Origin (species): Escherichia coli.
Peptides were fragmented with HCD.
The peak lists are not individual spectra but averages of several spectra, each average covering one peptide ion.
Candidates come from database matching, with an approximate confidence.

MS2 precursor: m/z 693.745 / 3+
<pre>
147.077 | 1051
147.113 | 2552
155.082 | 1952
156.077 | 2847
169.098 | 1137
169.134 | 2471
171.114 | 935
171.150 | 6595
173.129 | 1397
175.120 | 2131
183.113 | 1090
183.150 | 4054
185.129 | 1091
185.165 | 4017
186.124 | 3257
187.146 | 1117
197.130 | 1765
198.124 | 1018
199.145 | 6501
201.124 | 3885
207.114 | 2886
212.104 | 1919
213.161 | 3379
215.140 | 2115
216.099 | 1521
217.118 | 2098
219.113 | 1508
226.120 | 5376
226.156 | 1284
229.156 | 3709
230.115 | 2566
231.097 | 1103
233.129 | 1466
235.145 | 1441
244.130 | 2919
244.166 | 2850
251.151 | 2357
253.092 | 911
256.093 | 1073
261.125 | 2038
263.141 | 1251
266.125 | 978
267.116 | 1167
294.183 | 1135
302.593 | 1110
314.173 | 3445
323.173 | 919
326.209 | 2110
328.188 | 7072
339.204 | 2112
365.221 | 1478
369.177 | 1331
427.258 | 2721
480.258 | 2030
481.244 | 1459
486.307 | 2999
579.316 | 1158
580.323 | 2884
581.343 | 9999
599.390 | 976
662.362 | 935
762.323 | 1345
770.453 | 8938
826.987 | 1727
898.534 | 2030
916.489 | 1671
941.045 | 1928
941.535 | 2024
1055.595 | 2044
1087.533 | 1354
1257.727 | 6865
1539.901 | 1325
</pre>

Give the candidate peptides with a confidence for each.
VVEVIPGKPYVGLELPNKK
Confidence: almost certain, 99%
Alternative assignments: none found

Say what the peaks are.
y1 = 147.113; y4 = 486.307; y5 = 599.390; y8 = 898.534; y11 = 1257.727; y14 = 1539.901; y14²⁺ = 770.453; y15²⁺ = 826.987; y17²⁺ = 941.045; b2 = 199.145; b3 = 328.188; b4 = 427.258; y4-NH3²⁺ = 235.145; a2 = 171.150; y17²⁺ 13C = 941.535